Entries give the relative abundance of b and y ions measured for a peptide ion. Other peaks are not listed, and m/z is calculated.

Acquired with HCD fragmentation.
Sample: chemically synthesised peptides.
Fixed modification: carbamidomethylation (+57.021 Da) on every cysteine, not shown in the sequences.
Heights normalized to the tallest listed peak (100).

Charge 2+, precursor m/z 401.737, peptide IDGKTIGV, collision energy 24
118.09 = 6 = y1,
175.11 = 6 = y2,
229.12 = 18 = b2,
343.20 = 1 = b7^2,
389.24 = 2 = y4,
515.28 = 10 = b5,
517.33 = 1 = y5,
574.36 = 45 = y6,
628.37 = 4 = b6,
685.39 = 9 = b7,
689.38 = 100 = y7

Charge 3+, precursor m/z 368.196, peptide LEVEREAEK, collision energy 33
147.11 = 100 = y1,
243.13 = 30 = b2,
276.16 = 12 = y2,
316.67 = 7 = y5^2,
347.19 = 13 = y3,
381.19 = 11 = y6^2,
430.73 = 68 = y7^2,
476.24 = 9 = y4,
495.25 = 36 = y8^2,
632.34 = 25 = y5,
761.38 = 69 = y6,
860.45 = 16 = y7

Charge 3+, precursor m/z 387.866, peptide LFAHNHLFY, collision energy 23
182.08 = 69 = y1,
235.13 = 1 = b4^2,
261.16 = 9 = b2,
329.15 = 31 = y2,
360.68 = 63 = b6^2,
415.70 = 13 = y6^2,
417.22 = 86 = b7^2,
442.23 = 1 = y3,
451.22 = 29 = y7^2,
490.76 = 35 = b8^2,
524.75 = 100 = y8^2,
583.30 = 1 = b5,
693.34 = 5 = y5,
720.36 = 72 = b6,
830.39 = 4 = y6,
833.44 = 15 = b7

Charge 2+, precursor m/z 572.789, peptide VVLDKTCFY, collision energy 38
182.08 = 34 = y1,
199.14 = 100 = b2,
312.23 = 2 = b3,
329.15 = 24 = y2,
427.26 = 3 = b4,
489.18 = 17 = y3,
656.40 = 4 = b6,
718.32 = 30 = y5,
816.43 = 2 = b7,
833.35 = 31 = y6,
946.43 = 49 = y7,
1045.50 = 6 = y8

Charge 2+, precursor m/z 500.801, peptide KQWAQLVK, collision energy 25
147.11 = 36 = y1,
246.18 = 16 = y2,
257.16 = 10 = b2,
321.67 = 4 = b5^2,
359.27 = 5 = y3,
378.21 = 5 = b6^2,
427.75 = 13 = b7^2,
436.75 = 8 = y7^2,
443.24 = 5 = b3,
487.32 = 7 = y4,
514.28 = 1 = b4,
558.36 = 22 = y5,
642.34 = 14 = b5,
744.44 = 100 = y6,
755.42 = 31 = b6,
854.49 = 36 = b7,
872.50 = 91 = y7

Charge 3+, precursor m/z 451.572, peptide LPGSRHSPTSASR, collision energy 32
175.12 = 4 = y1,
211.14 = 1 = b2,
309.66 = 16 = y6^2,
333.19 = 3 = y3,
353.18 = 2 = y7^2,
368.20 = 2 = b7^2,
420.22 = 12 = y4,
521.27 = 12 = y5,
543.28 = 6 = y10^2,
571.79 = 63 = y11^2,
618.32 = 20 = y6,
620.31 = 100 = y12^2,
648.36 = 1 = b6,
705.35 = 4 = y7,
735.39 = 2 = b7,
842.41 = 4 = y8

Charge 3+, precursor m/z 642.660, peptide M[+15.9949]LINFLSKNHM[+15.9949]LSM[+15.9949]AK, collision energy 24
147.11 = 8 = y1,
218.15 = 2 = y2,
261.13 = 31 = b2,
374.21 = 39 = b3,
425.20 = 6 = y7^2,
452.22 = 3 = y4,
482.22 = 4 = y8^2,
488.25 = 2 = b4,
546.27 = 6 = y9^2,
565.30 = 6 = y5,
589.79 = 14 = y10^2,
607.82 = 6 = b10^2,
635.32 = 9 = b5,
646.33 = 29 = y11^2,
681.34 = 6 = b11^2,
712.34 = 8 = y6,
719.86 = 27 = y12^2,
737.88 = 2 = b12^2,
776.88 = 100 = y13^2,
833.43 = 95 = y14^2,
849.40 = 4 = y7,
889.97 = 11 = y15^2

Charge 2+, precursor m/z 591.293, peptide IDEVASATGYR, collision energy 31
175.12 = 8 = y1,
229.12 = 48 = b2,
338.18 = 2 = y2,
358.16 = 45 = b3,
395.20 = 8 = y3,
457.23 = 8 = b4,
496.25 = 15 = y4,
528.27 = 2 = b5,
567.29 = 16 = y5,
654.32 = 55 = y6,
725.36 = 100 = y7,
824.43 = 30 = y8,
953.47 = 20 = y9,
1068.50 = 16 = y10

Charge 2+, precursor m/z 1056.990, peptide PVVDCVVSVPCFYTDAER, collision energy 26
175.12 = 2 = y1,
197.13 = 6 = b2,
296.20 = 7 = b3,
375.20 = 4 = y3,
411.22 = 12 = b4,
571.25 = 7 = b5,
591.27 = 2 = y5,
670.32 = 18 = b6,
754.34 = 4 = y6,
769.39 = 21 = b7,
856.42 = 8 = b8,
901.41 = 1 = y7,
955.49 = 9 = b9,
1061.44 = 2 = y8,
1158.49 = 100 = y9,
1257.56 = 11 = y10,
1344.59 = 26 = y11,
1443.66 = 14 = y12,
1542.73 = 3 = y13,
1702.76 = 1 = y14,
1817.78 = 2 = y15

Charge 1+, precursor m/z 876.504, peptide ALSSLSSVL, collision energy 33
185.13 = 58 = b2,
231.17 = 22 = y2,
272.16 = 46 = b3,
359.19 = 100 = b4,
472.28 = 68 = b5,
559.31 = 30 = b6,
646.34 = 18 = b7

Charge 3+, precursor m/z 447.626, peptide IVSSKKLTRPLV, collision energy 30
118.09 = 5 = y1,
213.16 = 9 = b2,
328.22 = 4 = y3,
413.78 = 4 = y7^2,
477.83 = 9 = y8^2,
484.32 = 3 = y4,
515.32 = 4 = b5,
521.34 = 7 = y9^2,
555.85 = 9 = b10^2,
564.86 = 100 = y10^2,
585.37 = 14 = y5,
614.39 = 66 = y11^2,
643.41 = 2 = b6,
698.46 = 21 = y6,
826.55 = 17 = y7,
954.65 = 1 = y8

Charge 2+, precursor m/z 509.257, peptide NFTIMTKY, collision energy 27
182.08 = 24 = y1,
262.12 = 39 = b2,
310.18 = 16 = y2,
328.18 = 2 = y5^2,
363.17 = 12 = b3,
411.22 = 20 = y3,
452.24 = 3 = y7^2,
542.26 = 43 = y4,
655.35 = 38 = y5,
756.40 = 100 = y6,
903.46 = 7 = y7

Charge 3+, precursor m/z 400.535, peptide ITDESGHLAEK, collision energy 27
147.11 = 31 = y1,
215.14 = 25 = b2,
276.16 = 13 = y2,
299.17 = 5 = y5^2,
327.68 = 5 = y6^2,
347.19 = 30 = y3,
371.20 = 29 = y7^2,
435.72 = 25 = y8^2,
460.28 = 25 = y4,
493.23 = 77 = y9^2,
543.76 = 100 = y10^2,
597.34 = 11 = y5,
654.36 = 28 = y6,
740.32 = 6 = b7,
741.39 = 60 = y7,
870.43 = 29 = y8,
985.46 = 9 = y9

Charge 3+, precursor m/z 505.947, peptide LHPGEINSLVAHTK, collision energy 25
248.16 = 3 = y2,
251.15 = 41 = b2,
278.17 = 2 = y5^2,
334.71 = 1 = y6^2,
378.22 = 2 = y7^2,
381.20 = 4 = b7^2,
385.22 = 2 = y3,
424.72 = 6 = b8^2,
456.26 = 11 = y4,
481.26 = 2 = b9^2,
534.27 = 5 = b5,
555.32 = 25 = y5,
584.82 = 3 = y11^2,
633.35 = 100 = y12^2,
647.35 = 6 = b6,
668.41 = 7 = y6,
755.44 = 9 = y7,
761.39 = 4 = b7,
848.43 = 9 = b8,
869.48 = 5 = y8,
961.51 = 3 = b9